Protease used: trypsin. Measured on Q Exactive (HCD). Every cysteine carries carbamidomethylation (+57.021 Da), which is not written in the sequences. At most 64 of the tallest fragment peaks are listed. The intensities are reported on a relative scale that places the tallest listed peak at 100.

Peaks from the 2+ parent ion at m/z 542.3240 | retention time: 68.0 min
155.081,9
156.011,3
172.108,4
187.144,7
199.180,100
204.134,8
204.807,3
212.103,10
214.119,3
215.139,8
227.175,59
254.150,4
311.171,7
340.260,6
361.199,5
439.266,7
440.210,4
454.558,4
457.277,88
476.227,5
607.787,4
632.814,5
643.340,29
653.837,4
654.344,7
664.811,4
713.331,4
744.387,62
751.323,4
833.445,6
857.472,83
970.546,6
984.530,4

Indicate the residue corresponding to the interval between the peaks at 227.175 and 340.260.
Gap: 113.085 | Match: leucine or isoleucine (L/I) | Residue mass: 113.084

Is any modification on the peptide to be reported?
Nope.

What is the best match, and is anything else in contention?
* IIITGEPGVGK (prob. 0.99)

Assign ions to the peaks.
ion	m/z
internal PG	155.081
internal IT-CO	187.144
a(2)	199.180
y(2)	204.134
internal GVG	214.119
internal IT	215.139
b(2)	227.175
internal PGV	254.150
internal PGVG	311.171
b(3)	340.260
y(5)	457.277
y(7)	643.340
y(8)	744.387
y(9)	857.472

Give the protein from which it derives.
Nucleoside-triphosphatase THEP1 (aq_1292, O67322), residues 3 to 13.

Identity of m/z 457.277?
Peak at m/z 457.277, assigned y(5): the last 5 residues (PGVGK), charge 1+.

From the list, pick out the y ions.
y2, y5, y7, y8 and y9.